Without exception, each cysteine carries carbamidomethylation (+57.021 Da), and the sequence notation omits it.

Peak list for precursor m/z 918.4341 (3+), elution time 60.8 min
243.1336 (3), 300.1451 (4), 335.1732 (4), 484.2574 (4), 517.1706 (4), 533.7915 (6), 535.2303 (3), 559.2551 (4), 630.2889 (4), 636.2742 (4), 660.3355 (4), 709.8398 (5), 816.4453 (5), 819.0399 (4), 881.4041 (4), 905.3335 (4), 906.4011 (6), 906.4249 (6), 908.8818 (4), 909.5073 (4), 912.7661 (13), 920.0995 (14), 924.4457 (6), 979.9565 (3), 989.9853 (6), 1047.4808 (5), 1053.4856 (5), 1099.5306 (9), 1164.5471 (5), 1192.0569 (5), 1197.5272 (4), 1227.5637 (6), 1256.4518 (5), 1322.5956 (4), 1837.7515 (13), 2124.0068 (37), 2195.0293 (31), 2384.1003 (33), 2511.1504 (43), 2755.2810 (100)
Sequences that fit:
#1 IEGAGMAFESETIDYGTIAHNADGKR 0.90
Modifications: none; Molecular formula: C117H181N33O42S; Precursor mass error: +1.5 ppm; Share of listed intensity explained: 41%; Source protein: DUF1573 domain-containing protein (Fjoh_1722, A5FJ62); Taxon: Flavobacterium johnsoniae; Residues whose order the peaks leave open: I1-E2, G5-M6, F8-E9, S10-H20, N21-D23, G24-R26
Interpreted peaks: 243.1336 (b2), 559.2551 (b6), 630.2889 (b7), 660.3355 (y6), 906.4011 (b9), 912.7661 (p-NH3³⁺), 924.4457 (y17²⁺), 979.9565 (y18-H2O²⁺), 1047.4808 (b20²⁺), 1053.4856 (y19-H2O²⁺), 1192.0569 (y22²⁺), 1197.5272 (b23²⁺), 1227.5637 (y23²⁺), 2124.0068 (y19), 2195.0293 (y20), 2511.1504 (y24)

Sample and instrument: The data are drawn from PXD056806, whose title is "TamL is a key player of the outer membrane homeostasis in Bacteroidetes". Sample species: Flavobacterium johnsoniae. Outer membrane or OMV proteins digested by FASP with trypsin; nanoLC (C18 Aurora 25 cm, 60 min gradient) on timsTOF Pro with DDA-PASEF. Experimental condition: medium: CYE medium. Cleavage enzyme: trypsin. The instrument in this experiment was timsTOF Pro.